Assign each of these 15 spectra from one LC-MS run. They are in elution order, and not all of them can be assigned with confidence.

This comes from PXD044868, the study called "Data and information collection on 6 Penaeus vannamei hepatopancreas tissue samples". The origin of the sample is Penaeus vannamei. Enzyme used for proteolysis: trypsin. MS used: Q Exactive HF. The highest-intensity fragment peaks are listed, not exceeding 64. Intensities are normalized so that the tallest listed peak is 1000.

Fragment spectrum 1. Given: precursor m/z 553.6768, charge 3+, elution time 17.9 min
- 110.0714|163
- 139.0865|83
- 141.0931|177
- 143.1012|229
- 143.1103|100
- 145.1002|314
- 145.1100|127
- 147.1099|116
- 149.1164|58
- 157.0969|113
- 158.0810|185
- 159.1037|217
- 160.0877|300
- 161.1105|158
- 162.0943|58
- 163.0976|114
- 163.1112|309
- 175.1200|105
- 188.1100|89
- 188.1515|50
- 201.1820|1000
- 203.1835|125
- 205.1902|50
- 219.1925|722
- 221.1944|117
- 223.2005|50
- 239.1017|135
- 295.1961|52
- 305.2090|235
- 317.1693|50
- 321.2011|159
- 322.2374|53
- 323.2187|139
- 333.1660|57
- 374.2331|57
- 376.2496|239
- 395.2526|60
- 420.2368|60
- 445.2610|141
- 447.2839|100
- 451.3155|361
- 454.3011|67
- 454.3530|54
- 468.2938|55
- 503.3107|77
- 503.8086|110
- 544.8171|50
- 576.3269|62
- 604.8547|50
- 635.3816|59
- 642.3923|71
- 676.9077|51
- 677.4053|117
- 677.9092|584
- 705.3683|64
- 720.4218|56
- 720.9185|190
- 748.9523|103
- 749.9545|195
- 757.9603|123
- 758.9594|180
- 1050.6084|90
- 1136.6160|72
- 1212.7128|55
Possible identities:
1. (+304.21)-AAEEAK(+304.21)K(+304.21) (confidence 90%)
Error: -2.7 ppm
Stretches of unproven order: A5-K6
What each peak is: [(305.2090, "cleaved tag"), (376.2496, "b1"), (447.2839, "b2"), (451.3155, "y1"), (576.3269, "b3"), (604.8547, "b6++"), (642.3923, "y6++"), (705.3683, "b4")]

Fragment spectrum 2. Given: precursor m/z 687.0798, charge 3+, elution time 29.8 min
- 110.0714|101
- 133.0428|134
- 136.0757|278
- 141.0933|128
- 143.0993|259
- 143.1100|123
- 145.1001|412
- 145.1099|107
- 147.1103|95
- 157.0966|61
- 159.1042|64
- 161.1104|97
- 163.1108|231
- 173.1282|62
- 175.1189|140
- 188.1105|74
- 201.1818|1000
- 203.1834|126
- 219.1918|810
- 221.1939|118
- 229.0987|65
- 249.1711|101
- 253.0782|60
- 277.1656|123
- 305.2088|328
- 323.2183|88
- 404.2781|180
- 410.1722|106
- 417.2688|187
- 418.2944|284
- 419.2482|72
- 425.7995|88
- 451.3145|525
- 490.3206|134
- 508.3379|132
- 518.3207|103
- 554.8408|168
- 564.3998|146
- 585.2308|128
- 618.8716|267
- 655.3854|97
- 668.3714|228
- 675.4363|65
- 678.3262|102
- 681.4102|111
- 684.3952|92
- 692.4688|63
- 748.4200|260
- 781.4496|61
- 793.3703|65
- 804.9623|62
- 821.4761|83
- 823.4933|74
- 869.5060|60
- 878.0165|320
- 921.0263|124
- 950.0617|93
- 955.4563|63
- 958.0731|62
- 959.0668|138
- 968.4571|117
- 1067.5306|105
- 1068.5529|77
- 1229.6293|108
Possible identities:
1. (+304.21)-IK(+304.21)EEQMQIK(+304.21) (confidence 99%)
Error: -4.8 ppm
Protein: Flotillin-1 (C7M84_011035, A0A3R7PLU5)
Stretches of unproven order: none
What each peak is: [(305.2088, "cleaved tag"), (418.2944, "b1"), (425.7995, "b2++"), (451.3145, "y1"), (490.3206, "b3++"), (554.8408, "b4++"), (564.3998, "y2"), (618.8716, "b5++"), (675.4363, "y3-NH3"), (681.4102, "prec-NH3+++"), (684.3952, "b6++"), (748.4200, "b7++"), (804.9623, "b8++"), (821.4761, "y8++"), (823.4933, "y4")]

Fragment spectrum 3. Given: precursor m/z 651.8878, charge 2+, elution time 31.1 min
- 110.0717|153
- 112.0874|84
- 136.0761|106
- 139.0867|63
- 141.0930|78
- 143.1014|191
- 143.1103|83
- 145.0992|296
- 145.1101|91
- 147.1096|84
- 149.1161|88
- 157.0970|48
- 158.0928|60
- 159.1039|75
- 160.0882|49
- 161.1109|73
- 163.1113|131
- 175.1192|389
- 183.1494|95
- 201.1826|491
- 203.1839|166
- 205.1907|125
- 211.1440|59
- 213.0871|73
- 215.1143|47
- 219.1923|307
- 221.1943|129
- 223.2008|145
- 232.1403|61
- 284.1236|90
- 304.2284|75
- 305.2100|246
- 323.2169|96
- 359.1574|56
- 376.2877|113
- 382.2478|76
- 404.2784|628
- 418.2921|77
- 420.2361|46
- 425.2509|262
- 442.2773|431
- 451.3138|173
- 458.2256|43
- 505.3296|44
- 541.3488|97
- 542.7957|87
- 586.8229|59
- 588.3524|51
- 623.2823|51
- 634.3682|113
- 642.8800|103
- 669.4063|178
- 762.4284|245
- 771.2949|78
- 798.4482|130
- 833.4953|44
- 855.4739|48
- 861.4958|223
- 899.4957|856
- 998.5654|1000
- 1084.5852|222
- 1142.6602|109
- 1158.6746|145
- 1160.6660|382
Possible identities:
1. (+304.21)-VTEQVPLGR (confidence 99%)
Error: +0.0 ppm
Protein: Putative dehydrogenase/reductase SDR family member 4-like (C7M84_001986, A0A3R7P9H1)
Stretches of unproven order: P6-L7
What each peak is: [(112.0874, "imm. R-NH3"), (158.0928, "y1-NH3"), (175.1192, "y1"), (215.1143, "y2-NH3"), (232.1403, "y2"), (359.1574, "internal TEQ"), (376.2877, "a1"), (404.2784, "b1"), (425.2509, "y4-NH3"), (442.2773, "y4"), (458.2256, "internal TEQV"), (505.3296, "b2"), (541.3488, "y5"), (634.3682, "b3"), (642.8800, "prec-H2O++"), (669.4063, "y6"), (762.4284, "b4"), (798.4482, "y7"), (861.4958, "b5"), (899.4957, "y8")]

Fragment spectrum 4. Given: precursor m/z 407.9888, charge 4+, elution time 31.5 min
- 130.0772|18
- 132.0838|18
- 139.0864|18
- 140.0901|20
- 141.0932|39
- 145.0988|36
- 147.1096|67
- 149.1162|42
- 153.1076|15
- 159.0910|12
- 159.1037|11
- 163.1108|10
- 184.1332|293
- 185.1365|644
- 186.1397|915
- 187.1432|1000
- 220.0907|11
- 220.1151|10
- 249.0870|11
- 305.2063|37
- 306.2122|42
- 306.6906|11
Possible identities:
1. (+304.21)-AHVPEPWGK(+304.21) (confidence 60%)
What each peak is: [(159.0910, "imm. W"), (306.6906, "b3++")]

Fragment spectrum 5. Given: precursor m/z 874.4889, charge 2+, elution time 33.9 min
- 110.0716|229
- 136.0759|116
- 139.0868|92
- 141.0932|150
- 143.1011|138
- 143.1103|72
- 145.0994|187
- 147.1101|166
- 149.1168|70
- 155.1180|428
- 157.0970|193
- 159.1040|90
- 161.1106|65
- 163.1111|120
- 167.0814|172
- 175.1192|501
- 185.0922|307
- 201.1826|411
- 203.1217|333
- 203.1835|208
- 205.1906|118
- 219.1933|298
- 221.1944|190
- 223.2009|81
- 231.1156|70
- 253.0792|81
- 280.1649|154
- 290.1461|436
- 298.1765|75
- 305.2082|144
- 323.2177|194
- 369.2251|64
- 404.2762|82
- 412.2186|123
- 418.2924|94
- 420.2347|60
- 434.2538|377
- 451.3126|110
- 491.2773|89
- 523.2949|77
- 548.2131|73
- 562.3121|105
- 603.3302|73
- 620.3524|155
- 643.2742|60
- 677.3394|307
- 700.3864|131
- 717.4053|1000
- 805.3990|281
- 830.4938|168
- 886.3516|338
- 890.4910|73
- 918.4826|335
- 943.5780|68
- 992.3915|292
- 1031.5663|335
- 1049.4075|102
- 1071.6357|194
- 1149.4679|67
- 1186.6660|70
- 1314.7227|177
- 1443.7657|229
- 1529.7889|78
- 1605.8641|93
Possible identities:
1. (+304.21)-EGADQIIPPPGPPR (confidence 99%)
Error: +3.5 ppm
Protein: alpha-1,2-Mannosidase (C7M84_015254, A0A3R7MPC3)
Stretches of unproven order: P10-G11
What each peak is: [(175.1192, "y1"), (369.2251, "y3"), (434.2538, "b1"), (491.2773, "b2"), (523.2949, "y5"), (562.3121, "b3"), (603.3302, "y6-NH3"), (620.3524, "y6"), (677.3394, "b4"), (700.3864, "y7-NH3"), (717.4053, "y7"), (805.3990, "b5"), (830.4938, "y8"), (890.4910, "a6"), (918.4826, "b6"), (943.5780, "y9"), (1031.5663, "b7"), (1071.6357, "y10"), (1186.6660, "y11"), (1314.7227, "y13")]

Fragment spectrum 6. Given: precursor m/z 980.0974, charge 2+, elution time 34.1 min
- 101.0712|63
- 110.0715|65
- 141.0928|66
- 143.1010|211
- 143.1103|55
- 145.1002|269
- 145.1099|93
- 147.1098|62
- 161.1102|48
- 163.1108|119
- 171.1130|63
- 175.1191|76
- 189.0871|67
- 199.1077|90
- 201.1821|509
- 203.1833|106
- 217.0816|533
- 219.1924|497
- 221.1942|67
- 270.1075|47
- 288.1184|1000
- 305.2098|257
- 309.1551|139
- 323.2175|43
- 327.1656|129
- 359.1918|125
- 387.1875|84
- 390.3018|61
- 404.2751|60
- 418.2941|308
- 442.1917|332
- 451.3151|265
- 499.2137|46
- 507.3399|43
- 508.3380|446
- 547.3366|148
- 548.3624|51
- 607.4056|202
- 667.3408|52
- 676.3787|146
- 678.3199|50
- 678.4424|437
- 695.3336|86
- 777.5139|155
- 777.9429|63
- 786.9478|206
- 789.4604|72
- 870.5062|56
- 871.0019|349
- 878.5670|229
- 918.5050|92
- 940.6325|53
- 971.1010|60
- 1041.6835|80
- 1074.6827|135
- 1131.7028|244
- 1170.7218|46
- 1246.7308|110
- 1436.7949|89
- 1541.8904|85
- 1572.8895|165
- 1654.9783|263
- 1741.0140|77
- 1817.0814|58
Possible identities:
1. (+304.21)-IEELETGK(+304.21)K(+304.21) (confidence 90%)
Error: -0.7 ppm
Protein: Putative myosin heavy chain, non-muscle-like (C7M84_023302, A0A3R7MQU7)
Stretches of unproven order: G7-K8
What each peak is: [(305.2098, "cleaved tag"), (390.3018, "a1"), (418.2941, "b1"), (451.3151, "y1"), (547.3366, "b2"), (676.3787, "b3"), (789.4604, "b4"), (918.5050, "b5"), (940.6325, "y3"), (1041.6835, "y4"), (1170.7218, "y5"), (1541.8904, "y8")]

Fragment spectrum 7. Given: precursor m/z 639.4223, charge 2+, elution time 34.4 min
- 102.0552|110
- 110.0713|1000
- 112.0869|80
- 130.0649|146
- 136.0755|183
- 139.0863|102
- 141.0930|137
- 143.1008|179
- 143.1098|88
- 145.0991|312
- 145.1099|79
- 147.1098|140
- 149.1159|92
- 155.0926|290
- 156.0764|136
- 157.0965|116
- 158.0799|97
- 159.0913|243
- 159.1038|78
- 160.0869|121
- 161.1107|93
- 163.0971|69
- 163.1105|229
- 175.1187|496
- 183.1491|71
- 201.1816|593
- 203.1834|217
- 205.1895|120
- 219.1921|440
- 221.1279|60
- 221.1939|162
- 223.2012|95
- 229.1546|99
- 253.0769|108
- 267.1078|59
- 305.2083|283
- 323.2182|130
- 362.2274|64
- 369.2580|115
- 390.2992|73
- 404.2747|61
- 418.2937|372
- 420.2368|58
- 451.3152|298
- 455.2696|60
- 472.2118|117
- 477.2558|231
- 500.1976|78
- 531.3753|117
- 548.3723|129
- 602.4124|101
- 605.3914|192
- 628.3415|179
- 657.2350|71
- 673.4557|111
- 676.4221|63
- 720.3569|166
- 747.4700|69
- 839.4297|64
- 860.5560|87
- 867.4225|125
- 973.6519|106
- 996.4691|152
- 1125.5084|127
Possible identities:
1. (+304.21)-ILGAAPK(+304.21) (confidence 80%)
What each peak is: [(390.2992, "a1"), (418.2937, "b1"), (451.3152, "y1"), (531.3753, "b2"), (548.3723, "y2"), (747.4700, "y5"), (860.5560, "y6")]

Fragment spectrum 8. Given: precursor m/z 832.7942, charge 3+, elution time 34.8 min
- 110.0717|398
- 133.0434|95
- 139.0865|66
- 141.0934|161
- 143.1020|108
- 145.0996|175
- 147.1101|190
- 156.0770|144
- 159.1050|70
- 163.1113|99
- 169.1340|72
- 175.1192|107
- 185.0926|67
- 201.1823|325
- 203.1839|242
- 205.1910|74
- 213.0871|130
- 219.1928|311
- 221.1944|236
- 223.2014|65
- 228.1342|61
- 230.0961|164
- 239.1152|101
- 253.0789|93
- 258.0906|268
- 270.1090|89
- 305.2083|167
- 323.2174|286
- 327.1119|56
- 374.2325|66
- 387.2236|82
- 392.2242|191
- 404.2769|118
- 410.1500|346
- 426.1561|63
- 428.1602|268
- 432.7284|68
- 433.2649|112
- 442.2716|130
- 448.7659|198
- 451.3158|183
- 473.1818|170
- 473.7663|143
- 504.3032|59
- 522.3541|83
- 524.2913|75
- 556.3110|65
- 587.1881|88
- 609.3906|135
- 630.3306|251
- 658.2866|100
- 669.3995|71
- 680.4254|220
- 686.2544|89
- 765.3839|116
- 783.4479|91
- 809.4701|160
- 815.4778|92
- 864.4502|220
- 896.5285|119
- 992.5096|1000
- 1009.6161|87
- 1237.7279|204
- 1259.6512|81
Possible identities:
1. (+304.21)-HNLNLIIDPDTHEASAK(+304.21) (confidence 99%)
Error: +0.6 ppm
Protein: Beta-1,3-glucan-binding protein (C7M84_006714, A0A3R7PKG4)
Stretches of unproven order: I7-D8, P9-D10
What each peak is: [(110.0717, "imm. H"), (392.2242, "b4++"), (442.2716, "b1"), (448.7659, "b5++"), (451.3158, "y1"), (473.7663, "y6++"), (522.3541, "y2"), (524.2913, "y7++"), (556.3110, "b2"), (609.3906, "y3"), (630.3306, "y9++"), (669.3995, "b3"), (680.4254, "y4"), (783.4479, "b4"), (809.4701, "y5"), (896.5285, "b5"), (1009.6161, "b6"), (1237.7279, "b8"), (1259.6512, "y9")]

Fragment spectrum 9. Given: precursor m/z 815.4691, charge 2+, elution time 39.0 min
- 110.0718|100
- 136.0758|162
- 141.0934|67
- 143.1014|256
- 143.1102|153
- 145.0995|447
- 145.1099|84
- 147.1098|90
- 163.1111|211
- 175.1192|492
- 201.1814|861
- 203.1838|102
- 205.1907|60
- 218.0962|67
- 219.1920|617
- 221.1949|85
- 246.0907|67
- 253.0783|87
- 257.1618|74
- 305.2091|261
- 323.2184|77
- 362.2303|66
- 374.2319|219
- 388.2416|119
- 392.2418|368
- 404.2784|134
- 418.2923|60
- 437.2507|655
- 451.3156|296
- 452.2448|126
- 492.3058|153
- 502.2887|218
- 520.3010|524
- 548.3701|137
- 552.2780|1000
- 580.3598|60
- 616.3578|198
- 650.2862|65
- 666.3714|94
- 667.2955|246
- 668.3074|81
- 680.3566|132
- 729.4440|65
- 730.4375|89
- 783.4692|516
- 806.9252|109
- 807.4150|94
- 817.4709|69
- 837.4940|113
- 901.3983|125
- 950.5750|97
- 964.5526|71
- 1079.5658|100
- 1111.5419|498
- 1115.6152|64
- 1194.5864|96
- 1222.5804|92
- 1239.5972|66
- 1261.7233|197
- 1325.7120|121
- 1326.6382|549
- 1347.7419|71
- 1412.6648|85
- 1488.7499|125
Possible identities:
1. (+304.21)-M(+15.99)LDIGSLEK(+304.21) (confidence 90%)
Error: -2.0 ppm
Protein: Proteasome subunit alpha type (C7M84_007756, A0A3R7QBK5)
Stretches of unproven order: L2-D3, G5-L7
What each peak is: [(305.2091, "cleaved tag"), (451.3156, "y1"), (452.2448, "b1"), (580.3598, "y2"), (616.3578, "b3-CH4SO"), (680.3566, "b3"), (729.4440, "b4-CH4SO"), (783.4692, "prec-CH4SO++"), (837.4940, "y5"), (950.5750, "y6"), (1115.6152, "b8-CH4SO")]

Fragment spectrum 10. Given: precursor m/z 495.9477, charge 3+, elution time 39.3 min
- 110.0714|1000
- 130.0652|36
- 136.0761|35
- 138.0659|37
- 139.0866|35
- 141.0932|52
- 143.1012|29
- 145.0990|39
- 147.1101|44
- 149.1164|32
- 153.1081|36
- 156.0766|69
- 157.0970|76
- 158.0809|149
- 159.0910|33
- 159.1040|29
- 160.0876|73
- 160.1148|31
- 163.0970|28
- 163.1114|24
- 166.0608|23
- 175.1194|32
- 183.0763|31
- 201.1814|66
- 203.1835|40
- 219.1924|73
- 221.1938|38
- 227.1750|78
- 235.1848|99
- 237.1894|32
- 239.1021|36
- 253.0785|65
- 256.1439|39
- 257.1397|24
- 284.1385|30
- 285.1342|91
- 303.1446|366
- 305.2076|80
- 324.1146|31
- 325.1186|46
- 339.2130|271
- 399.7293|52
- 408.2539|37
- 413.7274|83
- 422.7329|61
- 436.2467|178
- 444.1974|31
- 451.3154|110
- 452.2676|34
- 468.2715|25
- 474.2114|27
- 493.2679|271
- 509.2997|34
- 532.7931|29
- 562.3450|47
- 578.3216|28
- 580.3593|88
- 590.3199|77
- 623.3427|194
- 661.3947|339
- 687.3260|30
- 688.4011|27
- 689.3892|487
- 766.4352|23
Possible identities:
1. (+304.21)-FGNPWEK(+304.21) (confidence 90%)
Error: -1.6 ppm
Stretches of unproven order: F1-G2
What each peak is: [(159.0910, "imm. W"), (451.3154, "y1"), (509.2997, "b2"), (562.3450, "y2-H2O"), (580.3593, "y2"), (623.3427, "b3"), (766.4352, "y3")]

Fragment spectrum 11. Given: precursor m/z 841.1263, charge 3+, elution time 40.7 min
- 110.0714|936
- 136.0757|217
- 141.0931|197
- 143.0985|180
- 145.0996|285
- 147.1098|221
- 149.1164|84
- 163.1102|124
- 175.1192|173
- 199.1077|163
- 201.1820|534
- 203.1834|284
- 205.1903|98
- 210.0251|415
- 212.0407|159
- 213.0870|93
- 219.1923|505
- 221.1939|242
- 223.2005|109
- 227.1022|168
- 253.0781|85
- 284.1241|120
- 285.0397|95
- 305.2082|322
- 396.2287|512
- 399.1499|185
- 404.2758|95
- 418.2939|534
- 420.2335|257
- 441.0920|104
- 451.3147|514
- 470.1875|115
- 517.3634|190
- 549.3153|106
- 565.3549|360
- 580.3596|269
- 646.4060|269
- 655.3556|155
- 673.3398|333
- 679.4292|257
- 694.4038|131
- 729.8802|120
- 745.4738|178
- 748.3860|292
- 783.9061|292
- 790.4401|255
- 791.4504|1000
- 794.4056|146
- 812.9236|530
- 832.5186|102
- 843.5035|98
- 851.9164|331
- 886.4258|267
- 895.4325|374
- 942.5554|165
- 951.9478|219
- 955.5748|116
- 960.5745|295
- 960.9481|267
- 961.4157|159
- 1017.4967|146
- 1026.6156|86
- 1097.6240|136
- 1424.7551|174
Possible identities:
1. (+304.21)-IVEVSQHPDADALYVEK(+304.21) (confidence 99%)
Error: -4.5 ppm
Protein: Tyrosine--tRNA ligase (C7M84_002630, A0A3R7MJV2)
Stretches of unproven order: S5-H7, P8-D9, A10-D11, L13-Y14
What each peak is: [(110.0714, "imm. H"), (136.0757, "imm. Y"), (284.1241, "internal PDA"), (399.1499, "internal PDAD"), (418.2939, "b1"), (451.3147, "y1"), (470.1875, "internal PDADA"), (517.3634, "b2"), (549.3153, "b7++"), (580.3596, "y2"), (646.4060, "b3"), (655.3556, "b9++"), (679.4292, "y3"), (745.4738, "b4"), (748.3860, "b11++"), (783.9061, "b12++"), (942.5554, "b6-H2O"), (955.5748, "y5"), (1026.6156, "y6"), (1097.6240, "b7"), (1424.7551, "y10")]

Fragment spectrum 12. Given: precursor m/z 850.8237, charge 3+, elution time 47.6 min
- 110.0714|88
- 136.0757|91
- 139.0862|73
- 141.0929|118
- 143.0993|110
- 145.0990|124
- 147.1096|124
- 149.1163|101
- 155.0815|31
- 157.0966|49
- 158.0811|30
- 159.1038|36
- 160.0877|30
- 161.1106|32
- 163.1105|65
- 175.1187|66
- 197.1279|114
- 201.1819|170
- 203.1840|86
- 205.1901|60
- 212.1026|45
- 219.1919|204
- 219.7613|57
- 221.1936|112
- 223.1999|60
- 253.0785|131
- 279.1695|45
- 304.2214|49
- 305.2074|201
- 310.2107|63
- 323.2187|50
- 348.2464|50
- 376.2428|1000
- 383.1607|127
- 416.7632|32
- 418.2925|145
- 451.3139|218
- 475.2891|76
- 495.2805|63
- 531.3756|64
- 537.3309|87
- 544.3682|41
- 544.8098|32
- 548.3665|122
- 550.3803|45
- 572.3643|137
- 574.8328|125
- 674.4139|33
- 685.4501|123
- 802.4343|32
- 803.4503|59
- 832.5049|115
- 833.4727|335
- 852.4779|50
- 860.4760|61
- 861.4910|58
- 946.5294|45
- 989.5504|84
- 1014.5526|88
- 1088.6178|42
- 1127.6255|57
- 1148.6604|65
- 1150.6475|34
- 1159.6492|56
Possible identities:
1. (+304.21)-LISENQVALQGFNPNAVK(+304.21) (confidence 90%)
Error: +2.6 ppm
Stretches of unproven order: S3-N5, L9-Q10, G11-N13, P14-A16
What each peak is: [(305.2074, "cleaved tag"), (416.7632, "y5++"), (418.2925, "b1"), (451.3139, "y1"), (531.3756, "b2"), (550.3803, "y2"), (832.5049, "y5"), (861.4910, "b5"), (989.5504, "b6"), (1088.6178, "b7"), (1150.6475, "y8"), (1159.6492, "b8")]

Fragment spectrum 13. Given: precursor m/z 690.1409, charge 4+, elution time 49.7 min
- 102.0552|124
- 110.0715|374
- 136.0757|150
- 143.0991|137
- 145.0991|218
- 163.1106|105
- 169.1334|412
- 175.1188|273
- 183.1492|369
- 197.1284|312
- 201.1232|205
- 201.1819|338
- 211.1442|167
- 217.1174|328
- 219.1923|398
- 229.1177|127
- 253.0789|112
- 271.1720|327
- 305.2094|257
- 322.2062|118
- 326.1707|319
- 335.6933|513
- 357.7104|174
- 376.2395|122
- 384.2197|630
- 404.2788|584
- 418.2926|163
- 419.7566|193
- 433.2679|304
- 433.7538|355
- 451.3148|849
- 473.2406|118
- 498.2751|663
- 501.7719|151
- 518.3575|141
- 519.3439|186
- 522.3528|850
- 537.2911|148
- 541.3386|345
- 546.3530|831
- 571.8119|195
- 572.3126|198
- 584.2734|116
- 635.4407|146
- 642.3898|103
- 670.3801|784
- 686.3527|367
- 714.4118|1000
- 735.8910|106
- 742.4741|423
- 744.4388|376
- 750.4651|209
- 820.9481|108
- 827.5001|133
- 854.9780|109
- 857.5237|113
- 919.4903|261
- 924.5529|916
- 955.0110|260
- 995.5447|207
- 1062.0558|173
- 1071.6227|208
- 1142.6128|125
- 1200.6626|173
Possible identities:
1. (+304.21)-AGIPVPGFGVAHTAEEAVDIAK(+304.21) (confidence 99%)
Error: +0.8 ppm
Protein: Succinate--CoA ligase [ADP-forming] subunit beta, mitochondrial (C7M84_000500, A0A3R7SY44)
Stretches of unproven order: A1-G2, P4-V5, P6-F8, G9-E15
What each peak is: [(102.0552, "imm. E"), (110.0715, "imm. H"), (305.2094, "cleaved tag"), (433.2679, "b2"), (451.3148, "y1"), (518.3575, "a3"), (522.3528, "y2"), (546.3530, "b3"), (572.3126, "y14+++"), (635.4407, "y3"), (735.8910, "y11-NH3++"), (742.4741, "b5"), (750.4651, "y4"), (820.9481, "y13-NH3++"), (854.9780, "b15++"), (919.4903, "b16++"), (955.0110, "b17++"), (995.5447, "b18-H2O++"), (1062.0558, "b19++")]
Probably mixed in: (+304.21)-VHEPVEFPLPTLVER, 3+, precursor 689.39. Ions: y1 175.1188, b2 541.3386, b3 670.3801, y6 714.4118, y7 827.5001, y8 924.5529, y9 1071.6227, b7 1142.6128, y10 1200.6626

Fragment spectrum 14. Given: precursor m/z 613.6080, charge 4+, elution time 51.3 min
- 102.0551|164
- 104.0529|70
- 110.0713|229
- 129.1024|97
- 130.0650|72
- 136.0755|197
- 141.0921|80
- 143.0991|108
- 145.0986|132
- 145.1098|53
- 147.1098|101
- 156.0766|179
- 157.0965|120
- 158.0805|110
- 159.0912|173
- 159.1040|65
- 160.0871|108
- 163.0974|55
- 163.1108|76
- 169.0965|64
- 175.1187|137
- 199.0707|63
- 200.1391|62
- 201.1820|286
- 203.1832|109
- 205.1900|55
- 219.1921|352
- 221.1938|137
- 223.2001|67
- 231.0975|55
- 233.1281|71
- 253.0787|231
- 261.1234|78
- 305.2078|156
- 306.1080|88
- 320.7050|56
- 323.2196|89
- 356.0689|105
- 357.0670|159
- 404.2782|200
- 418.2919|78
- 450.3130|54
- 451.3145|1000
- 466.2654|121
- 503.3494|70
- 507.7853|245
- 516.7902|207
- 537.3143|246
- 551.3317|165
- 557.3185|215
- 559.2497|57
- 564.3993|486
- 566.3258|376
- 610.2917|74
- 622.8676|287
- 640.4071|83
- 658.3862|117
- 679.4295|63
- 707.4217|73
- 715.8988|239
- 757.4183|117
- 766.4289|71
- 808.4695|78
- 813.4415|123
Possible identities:
1. (+304.21)-VVHYQTVLADTENLLK(+304.21) (confidence 99%)
Error: +1.4 ppm
Protein: Putative ribosome-binding protein 1 isoform X4 (C7M84_002150, A0A3R7N799)
Stretches of unproven order: Y4-Q5, E12-L14
What each peak is: [(102.0551, "imm. E"), (110.0713, "imm. H"), (136.0755, "imm. Y"), (231.0975, "internal TE"), (320.7050, "b3++"), (404.2782, "b1"), (451.3145, "y1"), (466.2654, "b5++"), (503.3494, "b2"), (507.7853, "b6-H2O++"), (516.7902, "b6++"), (557.3185, "b7-H2O++"), (564.3993, "y2"), (566.3258, "b7++"), (622.8676, "b8++"), (640.4071, "b3"), (658.3862, "b9++"), (715.8988, "b10++"), (757.4183, "b11-H2O++"), (766.4289, "b11++")]

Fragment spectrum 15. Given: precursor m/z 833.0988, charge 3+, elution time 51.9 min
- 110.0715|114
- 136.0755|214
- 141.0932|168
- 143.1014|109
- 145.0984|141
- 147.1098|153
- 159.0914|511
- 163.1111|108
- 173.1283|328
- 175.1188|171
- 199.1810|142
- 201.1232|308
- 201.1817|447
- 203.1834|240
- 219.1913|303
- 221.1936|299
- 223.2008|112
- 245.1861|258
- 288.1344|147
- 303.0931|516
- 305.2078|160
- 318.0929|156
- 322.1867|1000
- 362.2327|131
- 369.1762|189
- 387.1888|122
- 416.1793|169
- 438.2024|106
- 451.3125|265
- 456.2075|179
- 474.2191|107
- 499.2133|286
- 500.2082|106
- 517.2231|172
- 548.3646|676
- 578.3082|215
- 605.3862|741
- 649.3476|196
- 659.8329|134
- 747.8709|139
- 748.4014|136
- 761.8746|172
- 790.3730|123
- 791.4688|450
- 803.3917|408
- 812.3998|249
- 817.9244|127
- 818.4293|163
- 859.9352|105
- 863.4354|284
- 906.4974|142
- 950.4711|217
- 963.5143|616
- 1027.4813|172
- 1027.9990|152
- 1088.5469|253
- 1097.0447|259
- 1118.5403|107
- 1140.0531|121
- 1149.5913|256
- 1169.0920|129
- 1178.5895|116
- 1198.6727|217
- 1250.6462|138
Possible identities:
1. (+304.21)-GSEAVDSWYSEIK(+304.21)DFR (confidence 99%)
Error: -0.0 ppm
Stretches of unproven order: S2-E3, V5-D6, W8-Y9, S10-D14
What each peak is: [(136.0755, "imm. Y"), (159.0914, "imm. W"), (175.1188, "y1"), (322.1867, "y2"), (362.2327, "b1"), (387.1888, "internal SEAV"), (578.3082, "b3"), (649.3476, "b4"), (817.9244, "y10++"), (818.4293, "y10++ M+1"), (863.4354, "b6"), (950.4711, "b7"), (1088.5469, "b14++"), (1118.5403, "b8-H2O"), (1198.6727, "y7")]